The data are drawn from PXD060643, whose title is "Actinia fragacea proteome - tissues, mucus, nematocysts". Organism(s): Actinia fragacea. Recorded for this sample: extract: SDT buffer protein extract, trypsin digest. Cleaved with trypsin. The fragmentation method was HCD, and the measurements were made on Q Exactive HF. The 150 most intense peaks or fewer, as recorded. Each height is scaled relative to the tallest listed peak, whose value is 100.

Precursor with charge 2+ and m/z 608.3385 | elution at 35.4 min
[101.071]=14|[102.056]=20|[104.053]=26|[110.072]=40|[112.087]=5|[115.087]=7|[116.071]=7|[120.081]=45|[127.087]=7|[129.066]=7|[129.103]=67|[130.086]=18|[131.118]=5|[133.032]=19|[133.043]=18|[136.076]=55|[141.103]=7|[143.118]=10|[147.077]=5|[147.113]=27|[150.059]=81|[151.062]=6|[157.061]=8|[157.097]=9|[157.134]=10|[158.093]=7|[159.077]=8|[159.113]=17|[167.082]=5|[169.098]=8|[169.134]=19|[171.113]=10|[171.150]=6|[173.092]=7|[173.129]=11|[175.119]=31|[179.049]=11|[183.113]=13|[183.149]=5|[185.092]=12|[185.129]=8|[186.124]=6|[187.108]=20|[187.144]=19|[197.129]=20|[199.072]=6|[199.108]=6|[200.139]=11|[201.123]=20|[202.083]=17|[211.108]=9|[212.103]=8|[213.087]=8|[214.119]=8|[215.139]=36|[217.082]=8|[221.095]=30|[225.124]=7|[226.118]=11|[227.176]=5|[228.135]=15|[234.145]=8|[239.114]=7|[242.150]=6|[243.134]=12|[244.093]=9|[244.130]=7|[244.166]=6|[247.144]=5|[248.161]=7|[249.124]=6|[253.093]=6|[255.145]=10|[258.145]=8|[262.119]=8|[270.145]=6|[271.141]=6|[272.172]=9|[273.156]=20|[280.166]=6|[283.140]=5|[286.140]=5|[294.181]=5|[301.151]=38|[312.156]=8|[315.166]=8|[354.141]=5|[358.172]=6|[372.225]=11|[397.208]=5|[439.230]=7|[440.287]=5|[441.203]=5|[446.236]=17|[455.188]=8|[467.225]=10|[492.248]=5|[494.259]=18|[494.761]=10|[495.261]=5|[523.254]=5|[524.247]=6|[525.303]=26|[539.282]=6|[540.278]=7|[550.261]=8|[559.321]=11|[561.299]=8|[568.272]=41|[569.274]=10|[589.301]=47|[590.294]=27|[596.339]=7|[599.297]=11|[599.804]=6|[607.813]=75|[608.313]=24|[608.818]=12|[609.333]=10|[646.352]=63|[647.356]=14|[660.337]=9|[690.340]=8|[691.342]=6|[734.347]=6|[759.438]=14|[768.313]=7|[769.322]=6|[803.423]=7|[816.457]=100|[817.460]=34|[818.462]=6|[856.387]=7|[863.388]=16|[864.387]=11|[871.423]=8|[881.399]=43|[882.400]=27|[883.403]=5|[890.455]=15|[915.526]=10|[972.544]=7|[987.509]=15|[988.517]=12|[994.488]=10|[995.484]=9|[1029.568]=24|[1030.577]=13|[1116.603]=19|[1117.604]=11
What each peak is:
ion	m/z
y1	175.119
y2	272.172
y4	446.236
y5	559.321
y6	646.352
y7	759.438
y8	816.457
y9	915.526
y10	972.544
y11	1029.568
y12	1116.603
b2	187.108
b3	244.130
b4	301.151
y1-NH3	158.093
y2-NH3	255.145
y6-NH3^2	315.166
b2-H2O	169.098
b3-H2O	226.118
b4-H2O	283.140
b6-H2O	439.230
a2	159.113
a4	273.156
internal SGG	202.083
internal GGV	214.119
internal GIS	258.145
internal GGVG	271.141
Imm-R-NH3	112.087
y6 M+1	647.356
y8 M+1	817.460
y8 M+2	818.462
y11 M+1	1030.577
y12 M+1	1117.604
Peptide: VSGGVGISISSPR [99%]
PTMs: none
Molecular formula: C51H90N16O18
Monoisotopic mass: 1214.6619 Da
Mass error: +0.4 ppm
Matched intensity: 27%
Cleavages seen: 11 of 12
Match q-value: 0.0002
Source protein: Uncharacterized protein LOC116297910 (LOC116297910, A0A6P8I3Q6)
Position in protein: 228-240